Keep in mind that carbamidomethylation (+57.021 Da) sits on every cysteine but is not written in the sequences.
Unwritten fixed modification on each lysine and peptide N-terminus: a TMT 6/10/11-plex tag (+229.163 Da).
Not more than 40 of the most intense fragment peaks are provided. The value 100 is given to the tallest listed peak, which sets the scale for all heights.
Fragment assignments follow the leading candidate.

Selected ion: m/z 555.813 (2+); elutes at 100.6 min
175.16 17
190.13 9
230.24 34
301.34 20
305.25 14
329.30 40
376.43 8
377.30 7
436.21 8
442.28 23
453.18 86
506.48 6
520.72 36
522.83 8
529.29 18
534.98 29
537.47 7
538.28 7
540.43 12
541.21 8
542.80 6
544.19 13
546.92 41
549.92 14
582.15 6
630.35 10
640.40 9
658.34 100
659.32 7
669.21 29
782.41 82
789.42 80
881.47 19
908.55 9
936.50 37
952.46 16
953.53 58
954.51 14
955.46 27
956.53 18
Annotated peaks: [(175.16, "y1 +R"), (453.18, "y3 +MF"), (582.15, "y4 +E"), (669.21, "y5 +S"), (782.41, "y6 +I"), (329.30, "b1 +V"), (442.28, "b2 +I"), (529.29, "b3 +S"), (658.34, "b4 +E"), (789.42, "b5 +M"), (936.50, "b6 +F"), (436.21, "y3-NH3"), (640.40, "b4-H2O"), (301.34, "a1"), (630.35, "a4"), (546.92, "precursor-H2O++"), (659.32, "b4 M+1")]
First choice: VISEMFR
Est. probability: 99%
Could also be: -
Elemental formula: C47[13C]4H84N11[15N]O13S | Theoretical neutral mass: 1109.6106 Da | Matched intensity: 62% | Order not shown by the fragments: none

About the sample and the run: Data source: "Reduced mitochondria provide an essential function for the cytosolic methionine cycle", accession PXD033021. The sample comes from Paratrimastix pyriformis. Proteins were cut into peptides with trypsin. Spectra were recorded on Orbitrap Fusion using CID fragmentation. Fragment tolerance: 0.5 m/z.